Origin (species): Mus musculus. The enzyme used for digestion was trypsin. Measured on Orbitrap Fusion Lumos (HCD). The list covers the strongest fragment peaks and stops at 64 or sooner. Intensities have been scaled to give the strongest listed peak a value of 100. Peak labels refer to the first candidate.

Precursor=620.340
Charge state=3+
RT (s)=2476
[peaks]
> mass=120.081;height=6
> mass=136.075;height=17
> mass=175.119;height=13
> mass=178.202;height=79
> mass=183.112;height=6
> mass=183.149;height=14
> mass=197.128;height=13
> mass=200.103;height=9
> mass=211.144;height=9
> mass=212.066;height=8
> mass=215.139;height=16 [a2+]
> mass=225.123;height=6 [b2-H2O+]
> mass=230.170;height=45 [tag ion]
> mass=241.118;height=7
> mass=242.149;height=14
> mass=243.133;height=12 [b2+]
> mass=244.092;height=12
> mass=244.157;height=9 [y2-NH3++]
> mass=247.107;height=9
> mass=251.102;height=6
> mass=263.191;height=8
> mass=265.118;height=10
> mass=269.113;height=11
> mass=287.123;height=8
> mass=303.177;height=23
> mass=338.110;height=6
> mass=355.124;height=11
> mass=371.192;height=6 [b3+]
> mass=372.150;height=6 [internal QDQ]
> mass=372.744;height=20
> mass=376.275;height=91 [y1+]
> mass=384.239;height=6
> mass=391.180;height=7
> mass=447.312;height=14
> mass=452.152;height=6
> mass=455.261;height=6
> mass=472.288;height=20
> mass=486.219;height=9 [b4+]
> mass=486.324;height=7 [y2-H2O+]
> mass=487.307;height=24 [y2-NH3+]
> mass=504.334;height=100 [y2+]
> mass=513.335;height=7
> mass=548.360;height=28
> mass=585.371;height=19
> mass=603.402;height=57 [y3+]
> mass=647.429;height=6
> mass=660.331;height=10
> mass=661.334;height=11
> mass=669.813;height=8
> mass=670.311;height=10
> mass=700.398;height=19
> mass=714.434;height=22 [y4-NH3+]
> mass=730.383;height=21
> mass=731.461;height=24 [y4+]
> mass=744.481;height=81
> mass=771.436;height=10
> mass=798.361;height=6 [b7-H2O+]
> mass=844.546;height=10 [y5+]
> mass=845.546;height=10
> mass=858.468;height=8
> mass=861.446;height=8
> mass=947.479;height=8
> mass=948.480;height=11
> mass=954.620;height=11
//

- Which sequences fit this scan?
  LEQDQTTAQLQVQK[TMT6plex]
Estimated confidence: very strong, 99%